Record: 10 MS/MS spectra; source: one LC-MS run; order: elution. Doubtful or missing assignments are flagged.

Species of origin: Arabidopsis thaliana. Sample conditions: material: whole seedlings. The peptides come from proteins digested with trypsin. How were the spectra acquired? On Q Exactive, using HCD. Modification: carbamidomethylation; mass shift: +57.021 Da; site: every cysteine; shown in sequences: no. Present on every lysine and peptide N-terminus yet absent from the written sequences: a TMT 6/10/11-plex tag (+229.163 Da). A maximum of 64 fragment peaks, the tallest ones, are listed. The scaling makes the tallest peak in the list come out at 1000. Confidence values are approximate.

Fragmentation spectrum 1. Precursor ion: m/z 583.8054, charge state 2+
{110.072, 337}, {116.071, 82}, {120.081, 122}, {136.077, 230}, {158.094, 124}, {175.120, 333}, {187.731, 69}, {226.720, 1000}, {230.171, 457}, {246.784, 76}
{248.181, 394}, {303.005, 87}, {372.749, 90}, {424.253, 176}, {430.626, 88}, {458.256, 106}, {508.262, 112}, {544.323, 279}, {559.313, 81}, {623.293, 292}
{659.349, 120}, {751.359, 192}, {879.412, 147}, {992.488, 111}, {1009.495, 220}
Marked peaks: no ion series assigned
Proposed peptide: no confident match
Neutral mass: 1165.596 Da

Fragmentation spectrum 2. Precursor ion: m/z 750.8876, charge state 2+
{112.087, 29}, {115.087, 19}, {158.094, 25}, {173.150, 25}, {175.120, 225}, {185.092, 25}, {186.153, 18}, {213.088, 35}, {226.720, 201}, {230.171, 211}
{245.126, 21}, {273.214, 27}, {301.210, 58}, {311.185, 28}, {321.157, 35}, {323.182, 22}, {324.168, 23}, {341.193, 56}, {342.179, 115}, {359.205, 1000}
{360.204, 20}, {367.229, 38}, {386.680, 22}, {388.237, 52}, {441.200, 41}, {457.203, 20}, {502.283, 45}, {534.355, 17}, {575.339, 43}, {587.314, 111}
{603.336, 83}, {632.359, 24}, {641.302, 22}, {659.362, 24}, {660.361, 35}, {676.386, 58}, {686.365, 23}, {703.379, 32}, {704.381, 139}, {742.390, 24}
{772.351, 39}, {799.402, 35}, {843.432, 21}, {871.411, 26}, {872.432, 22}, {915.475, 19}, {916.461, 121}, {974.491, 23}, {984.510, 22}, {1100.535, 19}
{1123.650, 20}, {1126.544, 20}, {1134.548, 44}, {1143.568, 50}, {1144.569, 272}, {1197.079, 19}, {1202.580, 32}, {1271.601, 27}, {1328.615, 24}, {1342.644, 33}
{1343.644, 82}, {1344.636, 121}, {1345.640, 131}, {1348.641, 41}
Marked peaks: 112.087 is immonium R-NH3, 158.094 is y1-NH3, 175.120 is y1, 230.171 is cleaved tag, 367.229 is b1, 388.237 is y3, 641.302 is b3, 742.390 is prec-NH3++, 772.351 is b4, 843.432 is y7-NH3, 871.411 is b5, 974.491 is y8, 984.510 is b6, 1134.548 is y9
Proposed peptide: HCNMVLENVR (prob. 90%)
Molecular formula: C59[13C]4H106N19[15N]O18S2; Backbone bonds with an ion: 8 of 9; Neutral mass: 1499.761 Da

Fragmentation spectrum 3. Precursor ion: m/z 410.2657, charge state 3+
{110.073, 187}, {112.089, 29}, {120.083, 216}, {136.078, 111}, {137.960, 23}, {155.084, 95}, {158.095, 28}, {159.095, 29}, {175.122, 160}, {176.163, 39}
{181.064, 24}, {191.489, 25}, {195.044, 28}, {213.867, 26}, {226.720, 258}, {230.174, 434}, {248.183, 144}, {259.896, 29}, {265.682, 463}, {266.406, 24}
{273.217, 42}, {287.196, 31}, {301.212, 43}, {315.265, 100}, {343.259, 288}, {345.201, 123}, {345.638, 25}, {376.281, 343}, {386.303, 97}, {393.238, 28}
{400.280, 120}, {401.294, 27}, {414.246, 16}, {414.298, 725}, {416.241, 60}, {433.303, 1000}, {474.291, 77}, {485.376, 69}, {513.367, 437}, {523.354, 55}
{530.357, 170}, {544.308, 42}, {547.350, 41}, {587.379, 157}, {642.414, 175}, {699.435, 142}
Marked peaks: 155.084 is internal GP, 230.174 is cleaved tag, 265.682 is y3++, 315.265 is a1, 343.259 is b1, 376.281 is y1, 386.303 is a2, 414.298 is b2, 433.303 is y2, 485.376 is a3, 513.367 is b3, 530.357 is y3, 587.379 is y4, 642.414 is b4, 699.435 is b5
Proposed peptide: LAVEGPGK (prob. 95%)
Molecular formula: C50[13C]8H99N11[15N]2O15; Backbone bonds with an ion: 7 of 7; Neutral mass: 1227.775 Da

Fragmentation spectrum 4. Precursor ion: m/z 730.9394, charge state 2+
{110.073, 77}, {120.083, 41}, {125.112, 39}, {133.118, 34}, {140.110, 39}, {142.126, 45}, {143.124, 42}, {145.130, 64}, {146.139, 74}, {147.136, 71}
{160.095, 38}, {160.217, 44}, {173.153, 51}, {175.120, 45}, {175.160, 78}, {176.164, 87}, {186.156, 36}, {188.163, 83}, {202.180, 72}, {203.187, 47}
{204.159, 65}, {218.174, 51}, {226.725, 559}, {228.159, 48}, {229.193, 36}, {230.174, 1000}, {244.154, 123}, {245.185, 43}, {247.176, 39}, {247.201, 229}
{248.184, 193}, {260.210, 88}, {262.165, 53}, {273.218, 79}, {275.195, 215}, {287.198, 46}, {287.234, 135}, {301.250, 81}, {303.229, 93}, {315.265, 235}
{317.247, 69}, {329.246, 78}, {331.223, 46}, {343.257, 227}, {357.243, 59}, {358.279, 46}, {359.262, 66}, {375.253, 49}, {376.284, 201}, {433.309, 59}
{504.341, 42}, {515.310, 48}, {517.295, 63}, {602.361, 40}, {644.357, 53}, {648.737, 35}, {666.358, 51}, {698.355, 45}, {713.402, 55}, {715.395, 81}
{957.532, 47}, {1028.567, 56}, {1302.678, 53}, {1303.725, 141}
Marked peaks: 230.174 is cleaved tag, 287.198 is b1, 358.279 is a2, 359.262 is y1-NH3, 376.284 is y1, 433.309 is y2, 504.341 is y3, 515.310 is b3, 644.357 is b4, 715.395 is b5, 957.532 is b7, 1028.567 is b8
Proposed peptide: GVEEAIEAGK (prob. 90%)
Molecular formula: C58[13C]8H111N13[15N]2O21; Backbone bonds with an ion: 7 of 9; Neutral mass: 1459.864 Da

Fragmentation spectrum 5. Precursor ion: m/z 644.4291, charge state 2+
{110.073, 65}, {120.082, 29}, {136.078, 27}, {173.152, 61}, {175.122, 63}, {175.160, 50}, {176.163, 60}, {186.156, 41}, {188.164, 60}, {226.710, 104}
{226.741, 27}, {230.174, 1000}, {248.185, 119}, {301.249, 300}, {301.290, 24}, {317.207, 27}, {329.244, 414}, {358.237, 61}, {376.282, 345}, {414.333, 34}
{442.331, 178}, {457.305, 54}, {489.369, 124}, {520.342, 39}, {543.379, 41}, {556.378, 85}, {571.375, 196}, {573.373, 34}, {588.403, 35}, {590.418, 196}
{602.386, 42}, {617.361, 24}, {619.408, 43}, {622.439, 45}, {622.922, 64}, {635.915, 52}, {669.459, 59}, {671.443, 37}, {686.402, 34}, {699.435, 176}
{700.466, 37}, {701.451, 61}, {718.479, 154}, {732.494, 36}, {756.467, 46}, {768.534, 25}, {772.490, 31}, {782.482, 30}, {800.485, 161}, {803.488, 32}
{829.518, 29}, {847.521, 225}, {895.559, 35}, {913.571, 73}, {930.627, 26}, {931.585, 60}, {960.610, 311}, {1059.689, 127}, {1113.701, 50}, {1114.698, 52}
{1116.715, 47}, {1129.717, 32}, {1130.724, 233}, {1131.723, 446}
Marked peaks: 230.174 is cleaved tag, 358.237 is b1, 376.282 is y1, 457.305 is b2, 520.342 is y3, 556.378 is b3, 602.386 is y4-NH3, 619.408 is y4, 635.915 is prec-NH3++, 669.459 is b4, 732.494 is y5, 768.534 is b5, 895.559 is b7-NH3, 930.627 is y7
Proposed peptide: QVVLVGSK (prob. 90%)
Molecular formula: C53[13C]8H108N12[15N]2O15; Backbone bonds with an ion: 6 of 7; Neutral mass: 1286.844 Da

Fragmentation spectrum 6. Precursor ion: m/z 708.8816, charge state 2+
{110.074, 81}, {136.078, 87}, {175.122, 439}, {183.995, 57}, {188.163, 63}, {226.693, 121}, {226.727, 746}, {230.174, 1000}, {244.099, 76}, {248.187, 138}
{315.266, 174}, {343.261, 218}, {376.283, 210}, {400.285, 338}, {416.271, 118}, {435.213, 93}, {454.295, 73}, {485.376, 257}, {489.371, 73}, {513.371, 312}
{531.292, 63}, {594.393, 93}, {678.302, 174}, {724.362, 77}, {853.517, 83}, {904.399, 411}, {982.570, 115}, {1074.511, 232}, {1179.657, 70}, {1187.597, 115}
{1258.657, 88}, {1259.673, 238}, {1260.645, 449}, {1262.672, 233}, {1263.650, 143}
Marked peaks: 175.122 is y1, 230.174 is cleaved tag, 244.099 is internal EGG, 315.266 is a1, 343.261 is b1, 400.285 is b2, 435.213 is y3, 485.376 is a3, 513.371 is b3, 678.302 is y6, 853.517 is b7, 904.399 is y8, 982.570 is b8, 1074.511 is y10
Proposed peptide: LGLPEGGEMER (prob. 95%)
Molecular formula: C57[13C]4H102N15[15N]O20S; Backbone bonds with an ion: 7 of 10; Neutral mass: 1415.749 Da

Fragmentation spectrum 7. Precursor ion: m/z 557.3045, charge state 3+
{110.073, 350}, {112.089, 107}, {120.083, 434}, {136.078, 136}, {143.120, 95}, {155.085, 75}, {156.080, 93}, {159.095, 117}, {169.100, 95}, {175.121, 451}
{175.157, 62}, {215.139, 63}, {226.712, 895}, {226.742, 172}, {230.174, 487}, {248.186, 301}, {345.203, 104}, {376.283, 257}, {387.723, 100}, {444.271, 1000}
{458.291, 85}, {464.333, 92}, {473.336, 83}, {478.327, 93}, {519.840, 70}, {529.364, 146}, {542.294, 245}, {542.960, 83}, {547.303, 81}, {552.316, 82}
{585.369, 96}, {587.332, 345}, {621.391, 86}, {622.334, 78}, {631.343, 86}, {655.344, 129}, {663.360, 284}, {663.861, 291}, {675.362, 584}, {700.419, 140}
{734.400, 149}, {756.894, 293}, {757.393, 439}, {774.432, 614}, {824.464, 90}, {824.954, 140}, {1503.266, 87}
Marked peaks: 112.089 is immonium R-NH3, 120.083 is immonium F, 136.078 is immonium Y, 175.121 is y1, 230.174 is cleaved tag, 345.203 is b1, 458.291 is b2, 542.294 is y9++, 587.332 is b3, 663.360 is y11++, 663.861 is y11++ 13C, 734.400 is b4
Proposed peptide: DIEFSVYDIALR (prob. 35%)
Neutral mass: 1668.892 Da

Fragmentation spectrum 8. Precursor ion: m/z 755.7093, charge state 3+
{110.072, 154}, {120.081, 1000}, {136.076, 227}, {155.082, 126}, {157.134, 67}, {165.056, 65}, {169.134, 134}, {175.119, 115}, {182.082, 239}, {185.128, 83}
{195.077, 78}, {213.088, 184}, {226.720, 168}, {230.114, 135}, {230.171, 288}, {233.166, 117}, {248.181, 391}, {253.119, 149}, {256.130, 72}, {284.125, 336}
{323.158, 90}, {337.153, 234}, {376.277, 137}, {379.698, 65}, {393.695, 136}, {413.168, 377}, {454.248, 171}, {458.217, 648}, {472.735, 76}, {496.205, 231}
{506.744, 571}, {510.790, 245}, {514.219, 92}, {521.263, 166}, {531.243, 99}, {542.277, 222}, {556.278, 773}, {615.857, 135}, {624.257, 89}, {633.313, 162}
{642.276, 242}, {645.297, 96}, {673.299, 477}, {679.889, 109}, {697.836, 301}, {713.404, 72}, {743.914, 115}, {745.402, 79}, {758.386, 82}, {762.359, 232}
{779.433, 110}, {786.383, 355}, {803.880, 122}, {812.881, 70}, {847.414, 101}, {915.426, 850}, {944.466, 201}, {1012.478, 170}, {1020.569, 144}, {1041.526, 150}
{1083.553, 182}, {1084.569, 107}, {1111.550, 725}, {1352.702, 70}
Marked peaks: no ion series assigned
Proposed peptide: unassigned
Neutral mass: 2264.106 Da

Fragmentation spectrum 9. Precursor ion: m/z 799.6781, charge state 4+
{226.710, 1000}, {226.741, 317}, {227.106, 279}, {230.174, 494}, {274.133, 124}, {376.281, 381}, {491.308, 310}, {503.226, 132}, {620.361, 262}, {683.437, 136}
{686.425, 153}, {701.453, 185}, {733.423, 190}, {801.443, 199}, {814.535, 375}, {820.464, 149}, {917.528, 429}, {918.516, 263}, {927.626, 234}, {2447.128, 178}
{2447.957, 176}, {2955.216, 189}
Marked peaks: 227.106 is internal PE, 230.174 is cleaved tag, 376.281 is y1, 491.308 is y2, 503.226 is internal PFSGN, 620.361 is y3, 683.437 is b5-H2O, 701.453 is b5, 733.423 is y4, 814.535 is b6, 820.464 is y5, 917.528 is y6, 918.516 is y6 13C, 927.626 is b7
Proposed peptide: TLLGSLIM[Oxidation]PEVPFSGNTM[Oxidation]EPSLEDK (prob. 90%)
Molecular formula: C135[13C]8H233N29[15N]2O46S2; Backbone bonds with an ion: 9 of 24; Neutral mass: 3194.683 Da

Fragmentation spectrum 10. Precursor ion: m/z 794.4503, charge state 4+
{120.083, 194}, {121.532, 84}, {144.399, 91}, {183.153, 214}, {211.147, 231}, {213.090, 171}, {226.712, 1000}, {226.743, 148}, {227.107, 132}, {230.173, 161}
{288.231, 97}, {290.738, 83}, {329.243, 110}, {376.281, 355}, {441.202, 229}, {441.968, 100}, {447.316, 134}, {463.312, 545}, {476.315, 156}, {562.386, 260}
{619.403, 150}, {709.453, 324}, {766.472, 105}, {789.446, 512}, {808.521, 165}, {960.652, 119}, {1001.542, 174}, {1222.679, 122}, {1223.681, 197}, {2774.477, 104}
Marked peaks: 120.083 is immonium F, 183.153 is internal IP-CO, 211.147 is internal IP, 213.090 is internal PD, 227.107 is internal EP, 230.173 is cleaved tag, 329.243 is b1, 376.281 is y1, 441.202 is internal PDLD, 463.312 is y2, 476.315 is b2, 562.386 is y3, 709.453 is y4, 789.446 is b5, 808.521 is y5, 1001.542 is b7
Proposed peptide: VFPSEPDLDATNIPLTEQGLVFVSK (prob. 90%)
Molecular formula: C140[13C]8H234N30[15N]2O44; Backbone bonds with an ion: 9 of 24; Neutral mass: 3173.772 Da